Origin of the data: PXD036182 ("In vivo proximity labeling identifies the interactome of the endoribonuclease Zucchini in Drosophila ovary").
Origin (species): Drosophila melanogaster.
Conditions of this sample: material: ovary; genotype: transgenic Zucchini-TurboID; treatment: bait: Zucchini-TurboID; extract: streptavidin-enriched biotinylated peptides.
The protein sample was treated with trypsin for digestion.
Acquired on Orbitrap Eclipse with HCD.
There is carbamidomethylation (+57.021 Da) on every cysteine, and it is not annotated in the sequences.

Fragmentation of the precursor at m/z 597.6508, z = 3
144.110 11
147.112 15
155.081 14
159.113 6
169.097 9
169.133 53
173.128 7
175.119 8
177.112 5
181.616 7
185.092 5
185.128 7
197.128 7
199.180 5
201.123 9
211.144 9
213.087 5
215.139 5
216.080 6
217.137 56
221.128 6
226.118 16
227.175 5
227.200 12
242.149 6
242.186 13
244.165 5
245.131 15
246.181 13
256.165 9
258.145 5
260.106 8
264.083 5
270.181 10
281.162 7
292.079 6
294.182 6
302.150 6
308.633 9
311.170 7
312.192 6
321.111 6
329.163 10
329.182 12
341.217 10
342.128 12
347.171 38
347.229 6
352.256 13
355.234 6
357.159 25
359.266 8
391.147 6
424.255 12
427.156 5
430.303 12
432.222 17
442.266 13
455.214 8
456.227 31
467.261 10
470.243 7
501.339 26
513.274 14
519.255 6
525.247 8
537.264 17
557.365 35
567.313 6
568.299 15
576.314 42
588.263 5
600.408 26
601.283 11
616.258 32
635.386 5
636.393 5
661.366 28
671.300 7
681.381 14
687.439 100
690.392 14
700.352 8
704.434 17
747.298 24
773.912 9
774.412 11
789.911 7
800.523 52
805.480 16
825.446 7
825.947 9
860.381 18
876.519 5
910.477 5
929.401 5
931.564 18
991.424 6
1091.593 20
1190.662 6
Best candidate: LMPAGMVCMLSVAALVK
Probability: 99%
Precursor error: -1.2 ppm
Matched intensity: 44%
Cleavages seen: 13 of 16
Protein match: Transmembrane protein 14 homolog (CG5532, Q9W1K0)
Observed mass: 1789.931 Da
Stretches of unproven order: L1-M2, P3-G5
Assigned peaks:
- y1, 147.112
- a2, 217.137
- internal PAG, 226.118
- internal VAA, 242.149
- b2, 245.131
- y2, 246.181
- internal AAL, 256.165
- internal SVA, 258.145
- internal AGM, 260.106
- internal SVAA, 329.182
- internal VAAL, 355.234
- internal MPAG, 357.159
- y3, 359.266
- internal MVC, 391.147
- y4, 430.303
- internal PAGMV, 456.227
- b5, 470.243
- y5, 501.339
- y6, 600.408
- b6, 601.283
- internal PAGMVC, 616.258
- y7, 687.439
- b7, 700.352
- y15^2+, 773.912
- y15^2+ iso1, 774.412
- y8, 800.523
- b8, 860.381
- y9, 931.564
- b9, 991.424
- y10, 1091.593
- y11, 1190.662